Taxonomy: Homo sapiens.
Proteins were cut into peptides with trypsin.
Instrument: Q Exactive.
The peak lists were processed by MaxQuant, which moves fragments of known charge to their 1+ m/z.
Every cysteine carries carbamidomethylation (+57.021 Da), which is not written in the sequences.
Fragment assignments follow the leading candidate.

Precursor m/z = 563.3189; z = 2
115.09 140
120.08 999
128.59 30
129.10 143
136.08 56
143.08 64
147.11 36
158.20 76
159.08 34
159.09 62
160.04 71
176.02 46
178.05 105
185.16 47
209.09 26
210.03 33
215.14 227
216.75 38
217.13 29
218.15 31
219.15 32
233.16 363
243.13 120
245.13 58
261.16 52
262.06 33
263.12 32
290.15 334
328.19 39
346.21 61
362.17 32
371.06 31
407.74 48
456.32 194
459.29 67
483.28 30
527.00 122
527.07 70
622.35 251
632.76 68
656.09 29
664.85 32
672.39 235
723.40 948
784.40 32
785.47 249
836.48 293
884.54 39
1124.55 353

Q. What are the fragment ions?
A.
147.11  y1 +K
218.15  y2 +A
346.21  y3 +Q
459.29  y4 +L
622.35  y5 +Y
723.40  y6 +T
836.48  y7 +I
143.08  b2 +AA
290.15  b3 +F
129.10  y1-H2O
328.19  y3-H2O
483.28  y8-H2O++
115.09  a2
215.14  internal-IT
233.16  internal-FI-CO
261.16  internal-FI
120.08  imm F
136.08  imm Y

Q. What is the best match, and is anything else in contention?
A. AAFITYLQAK (99%)

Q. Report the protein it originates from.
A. Msx2-interacting protein (SPEN, Q96T58), residues 3597 to 3606.

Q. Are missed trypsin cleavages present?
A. No missed cleavages.

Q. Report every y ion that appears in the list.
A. y1, y2, y3, y4, y5, y6 and y7.

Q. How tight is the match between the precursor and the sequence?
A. Using the theoretical m/z of 563.3188, one obtains an error of +0.2 ppm.